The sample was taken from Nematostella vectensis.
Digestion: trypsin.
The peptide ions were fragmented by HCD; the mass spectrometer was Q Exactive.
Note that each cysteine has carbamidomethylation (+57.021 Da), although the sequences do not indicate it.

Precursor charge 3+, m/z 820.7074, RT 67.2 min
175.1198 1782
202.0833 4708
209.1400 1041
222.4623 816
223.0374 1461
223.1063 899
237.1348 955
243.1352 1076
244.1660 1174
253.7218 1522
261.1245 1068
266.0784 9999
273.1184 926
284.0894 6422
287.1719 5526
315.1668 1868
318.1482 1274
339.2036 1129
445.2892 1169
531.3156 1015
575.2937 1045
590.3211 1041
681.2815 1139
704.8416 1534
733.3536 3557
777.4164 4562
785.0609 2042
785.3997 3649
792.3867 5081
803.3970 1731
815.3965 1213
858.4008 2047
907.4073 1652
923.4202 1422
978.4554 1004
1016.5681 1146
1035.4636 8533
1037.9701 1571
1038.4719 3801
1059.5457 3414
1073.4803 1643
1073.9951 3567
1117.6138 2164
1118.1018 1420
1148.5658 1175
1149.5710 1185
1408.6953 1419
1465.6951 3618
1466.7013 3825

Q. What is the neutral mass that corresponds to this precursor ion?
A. Subtract 1.00728 from the m/z and multiply the result by 3: 2459.100 Da.

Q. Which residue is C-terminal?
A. It is lysine (K).

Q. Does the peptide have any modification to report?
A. No, nothing to report.

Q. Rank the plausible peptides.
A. SGGIATEESYGPYLGADGYCHKK 99%

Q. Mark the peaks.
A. 202.0833 -> b3, 287.1719 -> a4, 315.1668 -> b4, 318.1482 -> internal YGP, 704.8416 -> y12++, 733.3536 -> y13++, 792.3867 -> y6, 858.4008 -> y15++, 907.4073 -> y7, 978.4554 -> y8, 1035.4636 -> y9, 1037.9701 -> y18++, 1038.4719 -> y18++ iso1, 1073.4803 -> y19++, 1148.5658 -> y10, 1149.5710 -> y10 iso1, 1408.6953 -> y12, 1465.6951 -> y13, 1466.7013 -> y13 iso1

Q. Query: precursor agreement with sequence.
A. Calculated m/z 820.7094 implies an error of -2.4 ppm.

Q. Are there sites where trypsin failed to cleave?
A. 1 left uncut: after K22.